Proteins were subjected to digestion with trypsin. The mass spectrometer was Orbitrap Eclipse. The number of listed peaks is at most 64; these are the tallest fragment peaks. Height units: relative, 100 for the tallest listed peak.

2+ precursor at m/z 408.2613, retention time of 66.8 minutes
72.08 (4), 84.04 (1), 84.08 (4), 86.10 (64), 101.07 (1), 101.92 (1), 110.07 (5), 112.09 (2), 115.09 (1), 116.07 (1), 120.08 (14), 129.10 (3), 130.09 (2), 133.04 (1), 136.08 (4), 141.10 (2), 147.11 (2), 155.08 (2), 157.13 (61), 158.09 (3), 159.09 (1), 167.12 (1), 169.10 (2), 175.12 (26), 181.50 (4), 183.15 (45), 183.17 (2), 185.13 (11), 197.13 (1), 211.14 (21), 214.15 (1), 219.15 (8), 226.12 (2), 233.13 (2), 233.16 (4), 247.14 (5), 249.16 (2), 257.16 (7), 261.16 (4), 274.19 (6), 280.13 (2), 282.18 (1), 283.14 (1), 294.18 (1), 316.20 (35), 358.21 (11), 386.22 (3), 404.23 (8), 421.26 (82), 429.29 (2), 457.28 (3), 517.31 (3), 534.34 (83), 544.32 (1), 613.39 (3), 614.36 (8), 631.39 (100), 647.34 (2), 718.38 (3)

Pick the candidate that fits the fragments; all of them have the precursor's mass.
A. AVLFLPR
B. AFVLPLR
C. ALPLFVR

Option C: ALPLFVR.

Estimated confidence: 0.99
Peak assignments:
175.12: y1
274.19: y2
421.26: y3
534.34: y4
631.39: y5
316.20: y5++
185.13: b2
282.18: b3
158.09: y1-NH3
257.16: y2-NH3
404.23: y3-NH3
517.31: y4-NH3
614.36: y5-NH3
167.12: b2-H2O
157.13: a2
183.15: internal LP-CO
211.14: internal LP
219.15: internal FV-CO
233.16: internal LF-CO
247.14: internal FV
261.16: internal LF
358.21: internal PLF
457.28: internal PLFV
72.08: V immonium
86.10: L/I immonium
112.09: R-NH3 immonium
120.08: F immonium